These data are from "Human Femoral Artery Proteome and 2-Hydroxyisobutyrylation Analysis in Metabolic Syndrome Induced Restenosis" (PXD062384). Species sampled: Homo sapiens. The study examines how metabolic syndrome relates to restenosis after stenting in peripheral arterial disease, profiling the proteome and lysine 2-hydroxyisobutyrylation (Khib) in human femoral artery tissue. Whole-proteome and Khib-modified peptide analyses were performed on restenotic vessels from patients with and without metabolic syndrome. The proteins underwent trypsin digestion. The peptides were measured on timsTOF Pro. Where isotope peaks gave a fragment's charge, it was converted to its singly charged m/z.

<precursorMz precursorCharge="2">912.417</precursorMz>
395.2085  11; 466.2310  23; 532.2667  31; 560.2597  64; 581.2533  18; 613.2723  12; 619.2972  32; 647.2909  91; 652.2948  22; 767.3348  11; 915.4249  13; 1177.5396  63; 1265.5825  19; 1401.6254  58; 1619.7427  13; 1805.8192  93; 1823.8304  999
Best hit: FGAFHSPALEDADFDGK [firm, 99%]
Modifications: none; Elemental formula: C83H114N20O27; Intensity explained: 91%; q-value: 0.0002; From protein: EH domain-containing protein 2 (EHD2, Q9NZN4); Protein positions: 42-58; Species: Homo sapiens; Observed mass: 1822.819 Da; Order taken from the database: F1-G2, A3-F4, P7-E10, F14-K17
Peak assignments: 466.2310 is y4, 532.2667 is a5, 560.2597 is b5, 581.2533 is y5, 619.2972 is a6, 647.2909 is b6, 652.2948 is y6, 767.3348 is y7, 1177.5396 is y11, 1401.6254 is y13, 1619.7427 is y15, 1823.8304 is p